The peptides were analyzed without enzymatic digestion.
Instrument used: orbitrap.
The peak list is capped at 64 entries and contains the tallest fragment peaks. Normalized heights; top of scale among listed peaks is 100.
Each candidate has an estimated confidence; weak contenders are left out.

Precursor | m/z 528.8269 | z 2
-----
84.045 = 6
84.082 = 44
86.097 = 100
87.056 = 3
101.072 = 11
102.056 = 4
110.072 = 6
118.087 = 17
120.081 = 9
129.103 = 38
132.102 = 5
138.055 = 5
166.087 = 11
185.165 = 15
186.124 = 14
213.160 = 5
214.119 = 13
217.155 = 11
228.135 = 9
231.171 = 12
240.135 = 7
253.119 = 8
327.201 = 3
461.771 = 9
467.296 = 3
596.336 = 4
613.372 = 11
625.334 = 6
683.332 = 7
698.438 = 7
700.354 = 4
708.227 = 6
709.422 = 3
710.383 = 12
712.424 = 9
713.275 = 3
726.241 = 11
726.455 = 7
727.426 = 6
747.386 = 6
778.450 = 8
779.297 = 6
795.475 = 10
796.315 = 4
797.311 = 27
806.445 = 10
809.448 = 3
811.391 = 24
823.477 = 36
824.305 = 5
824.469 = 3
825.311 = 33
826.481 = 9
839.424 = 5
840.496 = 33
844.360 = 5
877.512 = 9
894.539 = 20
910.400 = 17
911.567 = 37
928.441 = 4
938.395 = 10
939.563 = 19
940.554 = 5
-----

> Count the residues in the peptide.
9 residues.

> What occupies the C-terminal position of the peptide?
Valine, i.e. V.

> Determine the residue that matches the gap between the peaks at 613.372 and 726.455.
The difference is 113.083, which corresponds to leucine or isoleucine (L/I), residue mass 113.084.

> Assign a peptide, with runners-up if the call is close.
KEKVQINVV - confident, 99%

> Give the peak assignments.
84.045,imm. E-H2O
84.082,imm. K-NH3
86.097,imm. L/I
87.056,imm. N
101.072,imm. Q
102.056,imm. E
118.087,y1
217.155,y2
240.135,b2-H2O
461.771,b8-NH3^2
467.296,b4-H2O
596.336,b5-NH3
613.372,b5
709.422,b6-NH3
726.455,b6
823.477,b7-NH3
840.496,b7
911.567,a8
939.563,b8

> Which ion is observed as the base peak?
That peak, m/z 86.097, is imm. L/I: the immonium ion of leucine or isoleucine.

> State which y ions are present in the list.
y1 and y2.

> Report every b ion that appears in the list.
b5, b6, b7 and b8.